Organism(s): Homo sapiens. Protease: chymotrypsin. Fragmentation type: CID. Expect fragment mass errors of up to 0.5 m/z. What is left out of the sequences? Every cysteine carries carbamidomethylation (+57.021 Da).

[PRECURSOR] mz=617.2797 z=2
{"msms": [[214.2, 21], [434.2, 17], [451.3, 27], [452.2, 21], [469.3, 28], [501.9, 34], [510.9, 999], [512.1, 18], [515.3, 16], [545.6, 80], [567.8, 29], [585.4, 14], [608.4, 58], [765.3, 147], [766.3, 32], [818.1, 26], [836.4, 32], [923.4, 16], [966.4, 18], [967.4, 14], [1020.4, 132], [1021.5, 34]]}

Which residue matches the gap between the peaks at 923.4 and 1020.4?
Here the gap is 97.0, a match for proline (P) with its residue mass of 97.1.

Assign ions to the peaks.
512.1: y3 | 765.3: y5 | 836.4: y6 | 923.4: y7 | 1020.4: y8 | 510.9: y8^2 | 567.8: y9^2 | 214.2: b2 | 469.3: b5 | 501.9: y8-18^2 | 451.3: b5-18 | 608.4: parent-18^2 | 766.3: y5 isotope | 1021.5: y8 isotope

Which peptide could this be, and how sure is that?
VNPSAPRCM(+15.99)W
Confidence in the match: high

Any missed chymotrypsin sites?
None were missed.

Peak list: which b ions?
b2 and b5.

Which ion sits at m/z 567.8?
The annotation at m/z 567.8 is y9^2, which stands for the last 9 residues (NPSAPRCMW), charge 2+.

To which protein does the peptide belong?
Monocyte differentiation antigen CD14 (CD14, P08571), residues 265 to 274.